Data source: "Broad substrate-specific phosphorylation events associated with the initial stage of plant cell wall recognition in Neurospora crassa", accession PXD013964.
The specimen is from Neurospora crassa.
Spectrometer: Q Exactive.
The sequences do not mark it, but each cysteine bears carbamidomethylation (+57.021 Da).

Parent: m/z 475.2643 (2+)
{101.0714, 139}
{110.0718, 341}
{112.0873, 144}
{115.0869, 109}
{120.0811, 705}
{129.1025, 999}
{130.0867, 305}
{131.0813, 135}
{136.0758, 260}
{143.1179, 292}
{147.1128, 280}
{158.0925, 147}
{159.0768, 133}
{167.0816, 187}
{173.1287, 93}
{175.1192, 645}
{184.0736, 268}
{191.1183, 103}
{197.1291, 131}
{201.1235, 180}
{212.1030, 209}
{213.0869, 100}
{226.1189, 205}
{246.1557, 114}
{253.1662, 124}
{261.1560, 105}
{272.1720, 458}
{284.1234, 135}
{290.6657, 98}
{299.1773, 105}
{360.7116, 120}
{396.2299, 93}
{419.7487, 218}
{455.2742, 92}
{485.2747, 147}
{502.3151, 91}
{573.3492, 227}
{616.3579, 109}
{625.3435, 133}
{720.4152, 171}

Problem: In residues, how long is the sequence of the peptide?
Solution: The peptide has 9 residues.

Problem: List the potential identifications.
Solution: ASAM[+15.9949]KAKAR [0.99]

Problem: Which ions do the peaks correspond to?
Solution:
112.0873: imm. R-NH3
131.0813: a2
158.0925: y1-NH3
159.0768: b2
175.1192: y1
212.1030: b3-H2O
246.1557: y2
360.7116: y6²⁺
396.2299: y7²⁺
720.4152: y6

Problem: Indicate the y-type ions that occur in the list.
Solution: y1, y2, y6 and y7.

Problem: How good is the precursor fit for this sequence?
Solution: From the calculated m/z, 475.2660, an error of -3.6 ppm follows.

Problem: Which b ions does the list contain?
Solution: b2.

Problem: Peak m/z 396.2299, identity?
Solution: Peak at m/z 396.2299, assigned y7²⁺: the last 7 residues (AMKAKAR), charge 2+.